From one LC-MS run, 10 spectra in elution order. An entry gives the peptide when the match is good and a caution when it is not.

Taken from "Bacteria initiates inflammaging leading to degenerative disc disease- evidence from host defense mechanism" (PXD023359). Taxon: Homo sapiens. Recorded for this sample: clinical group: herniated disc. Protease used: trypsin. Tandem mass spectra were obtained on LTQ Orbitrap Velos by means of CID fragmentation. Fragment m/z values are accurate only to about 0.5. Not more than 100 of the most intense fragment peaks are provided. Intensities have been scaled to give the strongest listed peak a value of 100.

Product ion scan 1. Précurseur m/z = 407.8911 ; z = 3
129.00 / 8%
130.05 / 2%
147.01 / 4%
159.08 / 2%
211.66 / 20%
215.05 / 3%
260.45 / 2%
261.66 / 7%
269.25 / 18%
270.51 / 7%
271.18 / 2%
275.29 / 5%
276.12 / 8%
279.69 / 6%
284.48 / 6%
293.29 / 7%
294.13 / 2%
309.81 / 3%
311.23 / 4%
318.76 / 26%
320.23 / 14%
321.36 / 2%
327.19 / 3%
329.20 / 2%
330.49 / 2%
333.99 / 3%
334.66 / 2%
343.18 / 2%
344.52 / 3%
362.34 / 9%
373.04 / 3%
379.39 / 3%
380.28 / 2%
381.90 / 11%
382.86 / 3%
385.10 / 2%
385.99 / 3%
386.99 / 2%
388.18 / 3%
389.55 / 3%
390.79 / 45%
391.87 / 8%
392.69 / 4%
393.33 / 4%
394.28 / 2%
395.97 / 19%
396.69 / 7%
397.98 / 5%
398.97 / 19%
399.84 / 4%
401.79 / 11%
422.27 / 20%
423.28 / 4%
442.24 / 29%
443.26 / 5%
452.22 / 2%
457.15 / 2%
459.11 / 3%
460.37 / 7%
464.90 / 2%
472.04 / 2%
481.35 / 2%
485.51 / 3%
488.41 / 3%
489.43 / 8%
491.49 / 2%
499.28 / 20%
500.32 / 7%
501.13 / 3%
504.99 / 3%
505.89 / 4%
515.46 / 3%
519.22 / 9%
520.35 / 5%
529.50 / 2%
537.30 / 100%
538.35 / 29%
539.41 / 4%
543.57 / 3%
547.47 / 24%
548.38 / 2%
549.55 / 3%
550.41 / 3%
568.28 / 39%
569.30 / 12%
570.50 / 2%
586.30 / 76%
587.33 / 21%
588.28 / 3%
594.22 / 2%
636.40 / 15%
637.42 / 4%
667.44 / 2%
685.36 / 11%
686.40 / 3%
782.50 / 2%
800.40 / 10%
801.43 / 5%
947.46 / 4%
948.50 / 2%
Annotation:
211.66	y3++
269.25	y4++
275.29	y2
318.76	y5++
327.19	b2
362.34	y6++
381.90	y7-H2O++
390.79	y7++
422.27	y3
423.28	y3 iso1
442.24	b3
443.26	b3 iso1
499.28	b4
500.32	b4 iso1
519.22	y4-H2O
537.30	y4
568.28	b5-H2O
569.30	b5-H2O iso1
586.30	b5
587.33	b5 iso1
636.40	y5
637.42	y5 iso1
685.36	b6
686.40	b6 iso1
800.40	b7
801.43	b7 iso1
947.46	b8
948.50	b8 iso1
Candidates:
1. [Carbamidomethyl]-RLDGSVDFKK (leaning, 75%)

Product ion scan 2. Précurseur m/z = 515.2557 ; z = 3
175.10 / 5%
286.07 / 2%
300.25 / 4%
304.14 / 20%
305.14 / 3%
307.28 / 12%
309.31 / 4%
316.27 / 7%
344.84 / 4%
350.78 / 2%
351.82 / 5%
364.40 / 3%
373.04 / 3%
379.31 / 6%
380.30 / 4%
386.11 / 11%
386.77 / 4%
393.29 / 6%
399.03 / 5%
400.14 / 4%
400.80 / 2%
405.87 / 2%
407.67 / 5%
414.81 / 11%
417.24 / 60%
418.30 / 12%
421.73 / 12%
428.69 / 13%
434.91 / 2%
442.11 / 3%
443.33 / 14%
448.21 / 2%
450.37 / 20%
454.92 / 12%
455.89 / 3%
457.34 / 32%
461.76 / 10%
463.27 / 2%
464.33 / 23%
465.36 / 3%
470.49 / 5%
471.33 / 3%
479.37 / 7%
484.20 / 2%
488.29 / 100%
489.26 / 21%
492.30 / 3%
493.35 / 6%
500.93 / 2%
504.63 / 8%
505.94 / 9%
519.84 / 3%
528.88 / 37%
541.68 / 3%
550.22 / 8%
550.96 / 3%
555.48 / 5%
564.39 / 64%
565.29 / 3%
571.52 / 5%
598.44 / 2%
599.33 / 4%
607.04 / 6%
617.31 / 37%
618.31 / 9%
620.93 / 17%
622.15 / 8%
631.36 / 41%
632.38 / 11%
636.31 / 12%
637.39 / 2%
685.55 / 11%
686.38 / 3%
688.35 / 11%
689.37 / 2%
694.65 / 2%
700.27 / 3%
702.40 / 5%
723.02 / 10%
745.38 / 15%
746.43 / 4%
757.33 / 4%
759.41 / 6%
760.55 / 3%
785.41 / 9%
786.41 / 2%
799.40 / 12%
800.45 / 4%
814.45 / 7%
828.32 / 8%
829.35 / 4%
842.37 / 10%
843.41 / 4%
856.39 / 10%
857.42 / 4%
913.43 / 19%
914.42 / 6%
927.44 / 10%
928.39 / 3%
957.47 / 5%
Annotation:
175.10	y1
304.14	y2
417.24	y3
418.30	y3 iso1
428.69	b9++
454.92	y8++
464.33	b10++
488.29	y4
489.26	y4 iso1
528.88	b11++
564.39	b12++
599.33	y5-H2O
617.31	y5
620.93	b13++
636.31	b7
637.39	b7 iso1
685.55	b14++ or y13-H2O++
688.35	y6
689.37	y6 iso1
723.02	y14++
745.38	y7
746.43	y7 iso1
799.40	b8
800.45	b8 iso1
856.39	b9
857.42	b9 iso1
927.44	b10
928.39	b10 iso1
Candidates:
1. VGGHAAE[Methyl]YGAEALER (fairly confident, 85%)
Chemical formula: C66H102N20O23
Matched intensity: 53%
Cleavages seen: 9 of 14

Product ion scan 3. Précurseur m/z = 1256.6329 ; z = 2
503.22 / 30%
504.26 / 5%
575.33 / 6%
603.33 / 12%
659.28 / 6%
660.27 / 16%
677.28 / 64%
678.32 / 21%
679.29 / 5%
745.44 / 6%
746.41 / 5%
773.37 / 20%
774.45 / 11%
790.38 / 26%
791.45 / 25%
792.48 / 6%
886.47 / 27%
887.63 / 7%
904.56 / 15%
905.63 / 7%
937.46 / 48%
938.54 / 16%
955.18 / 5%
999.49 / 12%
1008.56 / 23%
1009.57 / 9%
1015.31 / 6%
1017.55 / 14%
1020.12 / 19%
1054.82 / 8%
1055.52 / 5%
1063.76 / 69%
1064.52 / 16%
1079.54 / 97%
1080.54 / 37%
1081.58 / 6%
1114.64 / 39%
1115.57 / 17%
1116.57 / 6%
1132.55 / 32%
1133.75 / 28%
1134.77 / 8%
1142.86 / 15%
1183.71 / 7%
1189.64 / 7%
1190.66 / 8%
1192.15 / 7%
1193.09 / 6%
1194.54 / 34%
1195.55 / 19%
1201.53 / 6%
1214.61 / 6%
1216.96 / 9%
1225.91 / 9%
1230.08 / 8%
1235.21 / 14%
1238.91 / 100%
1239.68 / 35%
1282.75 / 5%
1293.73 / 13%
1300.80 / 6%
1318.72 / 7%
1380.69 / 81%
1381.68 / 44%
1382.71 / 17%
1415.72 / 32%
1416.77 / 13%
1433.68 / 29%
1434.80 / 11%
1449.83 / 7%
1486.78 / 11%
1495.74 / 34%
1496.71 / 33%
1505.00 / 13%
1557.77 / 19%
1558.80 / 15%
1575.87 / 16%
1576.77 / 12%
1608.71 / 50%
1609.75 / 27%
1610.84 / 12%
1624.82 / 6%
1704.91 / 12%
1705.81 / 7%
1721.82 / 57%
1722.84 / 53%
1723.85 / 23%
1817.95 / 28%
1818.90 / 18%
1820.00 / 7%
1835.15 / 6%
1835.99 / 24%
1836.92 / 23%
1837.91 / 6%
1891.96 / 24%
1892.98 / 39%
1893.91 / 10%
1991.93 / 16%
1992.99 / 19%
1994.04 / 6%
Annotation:
503.22	y5
504.26	y5 iso1
603.33	b6-H2O
659.28	y6-H2O
660.27	b7-H2O or y6-NH3
677.28	y6
678.32	b7
679.29	b7 iso1
773.37	b8-H2O or y7-NH3
790.38	y7
886.47	b9-H2O
887.63	b9-H2O iso1
904.56	b9
905.63	b9 iso1
937.46	y8
938.54	y8 iso1
999.49	b10-H2O
1008.56	y9
1009.57	y9 iso1
1017.55	b10
1063.76	y20++
1079.54	y10
1080.54	y10 iso1
1132.55	b11
1192.15	y23++
1194.54	y11
1195.55	y11 iso1
1201.53	b12-H2O
1293.73	y12
1300.80	b13-H2O
1318.72	b13
1380.69	y13
1381.68	y13 iso1
1415.72	b14-H2O
1416.77	b14-H2O iso1
1433.68	b14
1434.80	b14 iso1
1486.78	b15-H2O
1495.74	y14
1496.71	y14 iso1
1557.77	b16-H2O
1558.80	b16-H2O iso1
1575.87	b16
1576.77	b16 iso1
1608.71	y15
1609.75	y15 iso1
1704.91	b17-H2O
1705.81	b17-H2O iso1
1721.82	y16
1817.95	b18-H2O
1818.90	b18-H2O iso1
1835.99	b18
1836.92	b18 iso1
1891.96	y18
1991.93	b19-H2O
1992.99	b19-H2O iso1
Candidates:
1. EVGTPHGIILDSVDAAFIC[Propionamide]PGSSR (leaning, 75%)

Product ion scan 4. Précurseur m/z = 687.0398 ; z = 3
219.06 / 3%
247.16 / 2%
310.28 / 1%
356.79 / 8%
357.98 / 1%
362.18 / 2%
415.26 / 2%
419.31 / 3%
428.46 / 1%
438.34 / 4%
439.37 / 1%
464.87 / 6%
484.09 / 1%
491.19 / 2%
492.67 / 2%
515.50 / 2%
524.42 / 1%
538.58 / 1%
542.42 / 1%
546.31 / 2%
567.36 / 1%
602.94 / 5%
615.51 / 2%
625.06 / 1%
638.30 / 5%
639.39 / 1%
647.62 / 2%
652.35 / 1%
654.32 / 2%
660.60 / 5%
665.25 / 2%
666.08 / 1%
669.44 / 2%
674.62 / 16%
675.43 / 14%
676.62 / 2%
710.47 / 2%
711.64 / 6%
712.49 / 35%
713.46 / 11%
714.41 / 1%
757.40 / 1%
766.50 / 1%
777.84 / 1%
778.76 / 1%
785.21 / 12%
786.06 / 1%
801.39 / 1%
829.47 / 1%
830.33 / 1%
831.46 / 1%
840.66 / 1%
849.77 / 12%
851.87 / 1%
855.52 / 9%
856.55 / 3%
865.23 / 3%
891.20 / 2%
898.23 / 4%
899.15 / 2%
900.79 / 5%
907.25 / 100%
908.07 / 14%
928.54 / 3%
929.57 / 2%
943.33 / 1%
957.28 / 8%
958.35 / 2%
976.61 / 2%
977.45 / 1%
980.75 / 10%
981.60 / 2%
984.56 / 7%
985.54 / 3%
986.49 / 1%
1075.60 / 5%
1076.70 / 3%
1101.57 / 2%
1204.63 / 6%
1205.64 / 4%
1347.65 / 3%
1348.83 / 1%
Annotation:
247.16	b2
356.79	y6++
602.94	b10++
615.51	y5
638.30	b5
639.39	b5 iso1
647.62	y11++
674.62	b11++
711.64	y12++
712.49	y6
713.46	y6 iso1
785.21	y13++
849.77	y14++
855.52	y7
856.55	y7 iso1
907.25	y15++
957.28	b16++
976.61	b8
977.45	b8 iso1
980.75	y16++
984.56	y8
985.54	y8 iso1
1075.60	b9
1076.70	b9 iso1
1204.63	b10
1205.64	b10 iso1
1347.65	b11
1348.83	b11 iso1
Candidates:
1. VFDEFKPLVEE[Methyl]PQNLIK (fairly confident, 90%)
Chemical formula: C97H151N21O28
Matched intensity: 69%
Cleavages seen: 12 of 16

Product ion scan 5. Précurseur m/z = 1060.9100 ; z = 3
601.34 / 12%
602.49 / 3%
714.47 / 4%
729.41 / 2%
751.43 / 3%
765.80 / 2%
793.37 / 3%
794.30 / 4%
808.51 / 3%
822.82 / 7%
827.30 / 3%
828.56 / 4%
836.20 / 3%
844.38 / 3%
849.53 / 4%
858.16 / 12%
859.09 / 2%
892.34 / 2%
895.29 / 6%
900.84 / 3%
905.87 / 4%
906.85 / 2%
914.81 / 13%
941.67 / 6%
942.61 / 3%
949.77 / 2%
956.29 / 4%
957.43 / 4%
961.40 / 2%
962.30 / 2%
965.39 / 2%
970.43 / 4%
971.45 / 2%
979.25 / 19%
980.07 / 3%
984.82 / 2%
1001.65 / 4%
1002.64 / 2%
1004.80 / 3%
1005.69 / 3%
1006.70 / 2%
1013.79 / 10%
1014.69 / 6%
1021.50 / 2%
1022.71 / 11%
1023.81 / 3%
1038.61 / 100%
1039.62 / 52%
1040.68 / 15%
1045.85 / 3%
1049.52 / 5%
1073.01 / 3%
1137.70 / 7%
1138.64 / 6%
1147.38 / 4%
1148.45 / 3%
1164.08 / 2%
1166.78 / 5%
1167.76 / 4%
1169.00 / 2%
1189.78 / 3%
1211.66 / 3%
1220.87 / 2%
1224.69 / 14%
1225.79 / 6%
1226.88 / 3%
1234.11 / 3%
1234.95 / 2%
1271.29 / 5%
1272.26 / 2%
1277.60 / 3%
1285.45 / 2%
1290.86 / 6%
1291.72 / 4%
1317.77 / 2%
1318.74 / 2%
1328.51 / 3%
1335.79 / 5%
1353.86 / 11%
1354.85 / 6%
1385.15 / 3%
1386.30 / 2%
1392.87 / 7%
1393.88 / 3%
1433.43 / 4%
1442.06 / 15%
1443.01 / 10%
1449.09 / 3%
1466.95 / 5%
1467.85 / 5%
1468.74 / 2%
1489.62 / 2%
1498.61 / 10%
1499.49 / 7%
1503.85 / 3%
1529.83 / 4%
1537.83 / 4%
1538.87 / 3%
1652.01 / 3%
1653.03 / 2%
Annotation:
601.34	y5
602.49	y5 iso1
714.47	y6
828.56	y7
858.16	b14++
914.81	b15++
941.67	y8
942.61	y8 iso1
979.25	b16++
1001.65	b8
1002.64	b8 iso1
1013.79	b17-H2O++
1022.71	b17++
1038.61	y9
1039.62	y9 iso1
1137.70	y10
1138.64	y10 iso1
1224.69	y11
1225.79	y11 iso1
1335.79	y12-H2O
1353.86	y12
1354.85	y12 iso1
1392.87	b11
1393.88	b11 iso1
1442.06	y25++
1466.95	y13
1467.85	y13 iso1
1498.61	y26++
1503.85	b26++
1529.83	b12
1537.83	y14
1538.87	y14 iso1
1652.01	y15
1653.03	y15 iso1
Candidates:
1. [Carbamidomethyl]-KLNNLTFLYLDHNALESVPLNLPESLR (leaning, 80%)

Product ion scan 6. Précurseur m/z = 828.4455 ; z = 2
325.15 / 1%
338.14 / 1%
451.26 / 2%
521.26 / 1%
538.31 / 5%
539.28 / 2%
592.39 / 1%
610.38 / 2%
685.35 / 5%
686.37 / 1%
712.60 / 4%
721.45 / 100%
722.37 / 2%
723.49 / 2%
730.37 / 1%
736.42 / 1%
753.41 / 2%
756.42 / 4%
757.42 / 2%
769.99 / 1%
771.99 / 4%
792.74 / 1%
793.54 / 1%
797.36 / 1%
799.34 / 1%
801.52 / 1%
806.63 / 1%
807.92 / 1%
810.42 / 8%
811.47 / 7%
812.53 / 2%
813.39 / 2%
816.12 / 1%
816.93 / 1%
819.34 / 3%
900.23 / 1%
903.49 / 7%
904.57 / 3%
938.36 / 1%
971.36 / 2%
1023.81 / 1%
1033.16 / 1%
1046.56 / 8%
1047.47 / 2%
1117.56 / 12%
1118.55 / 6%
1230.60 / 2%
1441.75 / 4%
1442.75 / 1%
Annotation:
338.14	y2
451.26	y3
538.31	y4
539.28	b5
685.35	y5
686.37	y5 iso1
712.60	y12-H2O++
721.45	y12++
753.41	b7
756.42	y6
757.42	y6 iso1
771.99	y13++
819.34	precursor-H2O++
903.49	y7
904.57	y7 iso1
1046.56	y8
1047.47	y8 iso1
1117.56	y9
1118.55	b10
1230.60	y10
1441.75	y12
1442.75	y12 iso1
Candidates:
1. ITPNLAE[Methyl]FAFSLYR (fairly confident, 90%)
Chemical formula: C79H118N18O21
Matched intensity: 79%
Cleavages seen: 11 of 13

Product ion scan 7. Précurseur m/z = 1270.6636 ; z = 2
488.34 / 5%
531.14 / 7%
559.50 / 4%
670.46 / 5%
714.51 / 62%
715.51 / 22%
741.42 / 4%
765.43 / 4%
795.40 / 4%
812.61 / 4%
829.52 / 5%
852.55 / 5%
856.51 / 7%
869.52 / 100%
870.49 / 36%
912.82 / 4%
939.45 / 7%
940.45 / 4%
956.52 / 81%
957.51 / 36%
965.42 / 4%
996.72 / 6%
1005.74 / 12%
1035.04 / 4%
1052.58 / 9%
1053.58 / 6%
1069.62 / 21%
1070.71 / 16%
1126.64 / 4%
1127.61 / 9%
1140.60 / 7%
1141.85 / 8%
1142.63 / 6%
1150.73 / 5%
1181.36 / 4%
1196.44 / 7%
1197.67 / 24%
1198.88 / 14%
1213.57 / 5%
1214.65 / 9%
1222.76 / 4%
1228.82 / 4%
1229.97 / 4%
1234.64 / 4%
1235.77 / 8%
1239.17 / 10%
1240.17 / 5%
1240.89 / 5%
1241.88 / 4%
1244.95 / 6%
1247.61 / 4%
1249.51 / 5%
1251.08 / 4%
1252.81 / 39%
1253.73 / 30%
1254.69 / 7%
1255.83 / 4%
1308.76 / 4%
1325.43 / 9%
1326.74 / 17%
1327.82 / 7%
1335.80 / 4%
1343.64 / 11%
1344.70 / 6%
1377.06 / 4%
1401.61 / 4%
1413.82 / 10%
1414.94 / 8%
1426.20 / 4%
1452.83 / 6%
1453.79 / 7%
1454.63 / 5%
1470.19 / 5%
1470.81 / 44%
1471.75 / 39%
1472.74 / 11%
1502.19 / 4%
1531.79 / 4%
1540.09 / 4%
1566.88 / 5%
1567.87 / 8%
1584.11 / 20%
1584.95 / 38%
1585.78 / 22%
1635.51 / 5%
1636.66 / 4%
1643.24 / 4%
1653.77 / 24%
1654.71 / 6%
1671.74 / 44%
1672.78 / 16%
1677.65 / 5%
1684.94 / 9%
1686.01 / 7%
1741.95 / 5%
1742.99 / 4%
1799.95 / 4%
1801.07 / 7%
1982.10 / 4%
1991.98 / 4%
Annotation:
488.34	y4
531.14	b5
559.50	y5
715.51	y7
741.42	b7
852.55	y9-NH3
856.51	b8
869.52	y9
870.49	y9 iso1
939.45	b9-H2O
956.52	y10
1005.74	y21++
1052.58	b10-H2O
1053.58	b10-H2O iso1
1069.62	y11
1070.71	y11 iso1
1127.61	b11
1140.60	y12
1197.67	y13
1214.65	b12
1308.76	y14-H2O
1326.74	y14
1327.82	y14 iso1
1343.64	b13
1344.70	b13 iso1
1413.82	y15
1414.94	y15 iso1
1452.83	y16-H2O
1470.81	y16
1584.95	b16
1585.78	b16 iso1
1653.77	b17-H2O
1654.71	b17-H2O iso1
1671.74	b17
1672.78	b17 iso1
1684.94	y18
1686.01	y18 iso1
1799.95	y19
1982.10	b21
Candidates:
1. [Carbamidomethyl]-VTASDPLDTLGSEGALSPGGVASLLR (leaning, 75%)

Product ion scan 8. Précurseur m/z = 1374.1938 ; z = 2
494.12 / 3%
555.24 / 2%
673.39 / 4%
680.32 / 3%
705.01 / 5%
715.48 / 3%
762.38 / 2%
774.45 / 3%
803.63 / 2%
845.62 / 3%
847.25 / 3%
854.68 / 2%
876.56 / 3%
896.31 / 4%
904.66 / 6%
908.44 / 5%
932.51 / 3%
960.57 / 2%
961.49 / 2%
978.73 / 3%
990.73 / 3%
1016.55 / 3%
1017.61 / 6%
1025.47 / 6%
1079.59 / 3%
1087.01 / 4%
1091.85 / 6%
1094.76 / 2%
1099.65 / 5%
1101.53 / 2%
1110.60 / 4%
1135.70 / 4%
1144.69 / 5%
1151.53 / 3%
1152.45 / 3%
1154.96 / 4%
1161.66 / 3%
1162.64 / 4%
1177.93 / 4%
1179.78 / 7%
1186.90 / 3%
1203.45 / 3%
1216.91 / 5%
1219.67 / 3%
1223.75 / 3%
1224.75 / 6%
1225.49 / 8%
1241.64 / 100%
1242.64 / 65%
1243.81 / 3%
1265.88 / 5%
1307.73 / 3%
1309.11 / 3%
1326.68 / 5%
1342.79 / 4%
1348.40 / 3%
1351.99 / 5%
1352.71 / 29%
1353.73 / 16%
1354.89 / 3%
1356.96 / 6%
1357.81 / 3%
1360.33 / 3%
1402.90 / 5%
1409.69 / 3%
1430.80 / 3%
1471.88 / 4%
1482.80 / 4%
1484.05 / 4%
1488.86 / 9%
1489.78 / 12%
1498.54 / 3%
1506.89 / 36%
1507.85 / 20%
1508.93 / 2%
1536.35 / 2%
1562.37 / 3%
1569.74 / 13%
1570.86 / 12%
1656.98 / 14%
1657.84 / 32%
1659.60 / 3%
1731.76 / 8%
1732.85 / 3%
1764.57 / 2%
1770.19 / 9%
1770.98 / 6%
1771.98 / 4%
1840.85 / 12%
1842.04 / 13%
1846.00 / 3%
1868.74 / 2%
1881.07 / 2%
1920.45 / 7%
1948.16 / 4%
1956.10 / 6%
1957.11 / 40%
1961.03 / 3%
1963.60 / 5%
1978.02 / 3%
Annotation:
673.39	y6
774.45	b6-H2O
960.57	b8-H2O
1016.55	y9
1144.69	y11
1161.66	b10-NH3
1223.75	y12-H2O
1241.64	y12
1242.64	y12 iso1
1352.71	y13-NH3
1353.73	y13-NH3 iso1
1482.80	y14
1488.86	b13-H2O
1489.78	b13-NH3
1506.89	b13
1507.85	b13 iso1
1569.74	y15
1570.86	y15 iso1
1656.98	y16
1731.76	b16
1732.85	b16 iso1
1770.19	y17
1840.85	y18
1842.04	y18 iso1
1956.10	y19
Candidates:
1. WLYLSEN[Deamidated]ALSSLQPGALDDVENLAK (fairly confident, 95%)
Chemical formula: C123H191N29O42
Matched intensity: 54%
Cleavages seen: 10 of 24

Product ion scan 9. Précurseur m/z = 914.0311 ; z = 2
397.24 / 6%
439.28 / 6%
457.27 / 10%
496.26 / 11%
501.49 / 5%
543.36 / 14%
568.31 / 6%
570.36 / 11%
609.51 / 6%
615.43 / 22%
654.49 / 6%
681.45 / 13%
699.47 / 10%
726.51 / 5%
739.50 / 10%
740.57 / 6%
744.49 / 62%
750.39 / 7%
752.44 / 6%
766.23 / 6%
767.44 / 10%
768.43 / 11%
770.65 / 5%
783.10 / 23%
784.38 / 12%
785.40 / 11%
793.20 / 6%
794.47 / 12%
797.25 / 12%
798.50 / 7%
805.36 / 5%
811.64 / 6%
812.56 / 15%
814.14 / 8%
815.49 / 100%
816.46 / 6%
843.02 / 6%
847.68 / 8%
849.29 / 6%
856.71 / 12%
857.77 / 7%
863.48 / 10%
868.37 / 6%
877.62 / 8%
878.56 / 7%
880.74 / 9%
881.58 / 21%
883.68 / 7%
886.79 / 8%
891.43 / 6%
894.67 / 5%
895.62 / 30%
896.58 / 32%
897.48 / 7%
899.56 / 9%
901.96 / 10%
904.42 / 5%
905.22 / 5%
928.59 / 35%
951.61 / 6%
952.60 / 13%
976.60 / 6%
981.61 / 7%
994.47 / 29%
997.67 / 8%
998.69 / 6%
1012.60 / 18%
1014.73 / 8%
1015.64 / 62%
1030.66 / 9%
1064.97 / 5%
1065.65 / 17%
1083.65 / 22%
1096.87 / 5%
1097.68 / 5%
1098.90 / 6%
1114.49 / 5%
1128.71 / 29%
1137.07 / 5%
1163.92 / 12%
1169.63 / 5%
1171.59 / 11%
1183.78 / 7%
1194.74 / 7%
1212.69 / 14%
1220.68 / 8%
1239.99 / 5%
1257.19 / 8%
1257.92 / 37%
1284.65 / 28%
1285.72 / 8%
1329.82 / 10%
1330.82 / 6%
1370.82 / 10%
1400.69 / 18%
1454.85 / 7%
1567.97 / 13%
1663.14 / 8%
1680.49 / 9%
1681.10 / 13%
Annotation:
501.49	y4
570.36	b5
615.43	y5
681.45	b6-H2O
699.47	b6
726.51	y6-H2O
744.49	y6
794.47	b7-H2O
812.56	b7
814.14	y14++
815.49	y7
816.46	y7 iso1
881.58	b8-H2O
899.56	b8
928.59	y8
997.67	y9-H2O
1012.60	b9
1015.64	y9
1065.65	b10-H2O
1083.65	b10
1128.71	y10
1194.74	b11-H2O
1212.69	b11
1257.92	y11
1400.69	y12
1454.85	b13
1567.97	b14
1681.10	b15
Candidates:
1. LSLLE[Methyl]ELSLAENQLLK (fairly confident, 85%)
Chemical formula: C82H143N19O27
Matched intensity: 48%
Cleavages seen: 13 of 15

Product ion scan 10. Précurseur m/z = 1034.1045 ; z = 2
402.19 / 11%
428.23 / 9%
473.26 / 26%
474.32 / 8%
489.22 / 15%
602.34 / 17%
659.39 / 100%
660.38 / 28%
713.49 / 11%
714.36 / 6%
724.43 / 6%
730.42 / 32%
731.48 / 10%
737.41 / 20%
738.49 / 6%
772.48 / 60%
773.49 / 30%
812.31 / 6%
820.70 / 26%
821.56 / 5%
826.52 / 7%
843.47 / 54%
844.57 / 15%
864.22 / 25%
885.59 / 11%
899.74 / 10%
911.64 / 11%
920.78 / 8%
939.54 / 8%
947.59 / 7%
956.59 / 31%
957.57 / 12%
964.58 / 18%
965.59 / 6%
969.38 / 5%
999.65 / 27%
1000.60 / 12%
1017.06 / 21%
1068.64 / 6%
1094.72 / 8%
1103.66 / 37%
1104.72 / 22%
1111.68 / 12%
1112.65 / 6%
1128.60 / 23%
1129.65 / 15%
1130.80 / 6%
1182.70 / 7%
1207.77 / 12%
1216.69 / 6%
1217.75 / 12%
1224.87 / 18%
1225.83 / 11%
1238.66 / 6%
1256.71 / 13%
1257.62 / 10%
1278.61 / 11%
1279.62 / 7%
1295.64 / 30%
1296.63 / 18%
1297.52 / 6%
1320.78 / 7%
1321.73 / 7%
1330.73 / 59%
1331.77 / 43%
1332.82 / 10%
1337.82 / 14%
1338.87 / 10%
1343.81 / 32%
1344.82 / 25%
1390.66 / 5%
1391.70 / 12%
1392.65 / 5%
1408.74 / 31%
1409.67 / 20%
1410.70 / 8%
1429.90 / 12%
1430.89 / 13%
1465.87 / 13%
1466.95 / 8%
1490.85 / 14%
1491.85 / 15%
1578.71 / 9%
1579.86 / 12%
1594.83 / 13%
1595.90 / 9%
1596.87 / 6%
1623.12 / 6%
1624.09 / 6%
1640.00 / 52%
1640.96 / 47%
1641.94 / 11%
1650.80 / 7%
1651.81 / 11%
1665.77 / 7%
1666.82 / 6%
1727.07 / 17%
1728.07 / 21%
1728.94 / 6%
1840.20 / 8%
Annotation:
428.23	b4
489.22	y4
602.34	y5
713.49	y6-NH3
714.36	y6-NH3 iso1
730.42	y6
731.48	y6 iso1
737.41	b7
738.49	b7 iso1
820.70	y14++
826.52	y7-NH3
843.47	y7
844.57	y7 iso1
864.22	y15++
920.78	y16++
939.54	y8-NH3
947.59	b9-NH3
956.59	y8
957.57	y8 iso1
964.58	b9
965.59	b9 iso1
1094.72	b10-NH3
1103.66	y9
1104.72	y9 iso1
1111.68	b10
1112.65	b10 iso1
1207.77	b11-NH3
1216.69	y10
1224.87	b11
1225.83	b11 iso1
1320.78	b12-NH3
1330.73	y11
1331.77	y11 iso1
1337.82	b12
1338.87	b12 iso1
1429.90	y12
1430.89	y12 iso1
1465.87	b13
1466.95	b13 iso1
1640.00	y14
1640.96	y14 iso1
1727.07	y15
1728.07	y15 iso1
1840.20	y16
Candidates:
1. [Carbamidomethyl]-GLLSPLVNLFILQLNNNK (leaning, 70%)